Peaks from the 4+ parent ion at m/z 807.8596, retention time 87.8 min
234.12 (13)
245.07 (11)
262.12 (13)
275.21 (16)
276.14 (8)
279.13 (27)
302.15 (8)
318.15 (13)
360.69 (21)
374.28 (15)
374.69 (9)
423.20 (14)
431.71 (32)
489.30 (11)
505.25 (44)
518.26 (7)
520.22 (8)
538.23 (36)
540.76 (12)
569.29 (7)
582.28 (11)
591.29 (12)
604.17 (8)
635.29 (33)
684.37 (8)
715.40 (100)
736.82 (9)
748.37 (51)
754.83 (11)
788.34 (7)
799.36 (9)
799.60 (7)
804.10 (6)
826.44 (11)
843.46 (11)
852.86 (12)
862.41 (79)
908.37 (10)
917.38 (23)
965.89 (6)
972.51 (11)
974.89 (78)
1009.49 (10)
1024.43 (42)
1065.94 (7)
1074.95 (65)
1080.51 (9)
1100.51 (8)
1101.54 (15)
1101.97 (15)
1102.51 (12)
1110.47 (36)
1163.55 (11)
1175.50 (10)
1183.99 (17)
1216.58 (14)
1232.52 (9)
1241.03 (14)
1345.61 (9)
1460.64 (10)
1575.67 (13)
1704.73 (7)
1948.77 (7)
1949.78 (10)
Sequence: M(ox)KFDPINFATVDEEDDEDEEQPEDVKK
Assignment confidence: high, 99%
Molecular formula: C137H206N32O56S; Error: +3.6 ppm; Intensity explained: 88%; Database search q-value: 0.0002; From protein: RNA polymerase II-associated protein 1 (PAF1, P38351); Organism: Saccharomyces cerevisiae; Observed mass: 3227.409 Da; Order not fixed by the main ion series: M1-K2, P22-E23
Fragment annotation: y6 (715.40), b7 (862.41), y16^2+ (974.89), y18^2+ (1074.95), b6 (748.37), b8^2+ (505.25), y17^2+ (1024.43), b4 (538.23), y19^2+ (1110.47), b5 (635.29), b7^2+ (431.71), y15^2+ (917.38), y20^2+ (1183.99), y2 (275.21), y9 (1101.54), y19-17^2+ (1101.97), y3 (374.28), y21^2+ (1241.03), y10 (1216.58), b3 (423.20), internal NF (262.12), internal NF-28 (234.12), b5^2+ (318.15), y13 (1575.67), b10^2+ (591.29), b9^2+ (540.76), y14^2+ (852.86), y7 (843.46), y8 (972.51), y7-17 (826.44), b10-18 (1163.55), b10-18^2+ (582.28), y4 (489.30), y20-17^2+ (1175.50), y16 13C (1949.78), y12 (1460.64), b8 (1009.49), y15-18^2+ (908.37), b6^2+ (374.69), y11 (1345.61), b9 (1080.51), y21-17^2+ (1232.52), b2 (276.14), b4-18 (520.22), b6-64 (684.37), y16 (1948.77), internal PEDVK (569.29), y13^2+ (788.34), y14 (1704.73), y18-18^2+ (1065.94), y16-18^2+ (965.89)

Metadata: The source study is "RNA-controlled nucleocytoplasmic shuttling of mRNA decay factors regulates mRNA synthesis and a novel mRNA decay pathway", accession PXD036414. The origin of the sample is Saccharomyces cerevisiae. Conditions of this sample: treatment: anti-FLAG pull-down (bait Xrn1-FLAG); extract: SDS-PAGE in-gel tryptic digest. The sample was digested using trypsin. Instrument: Q Exactive, HCD.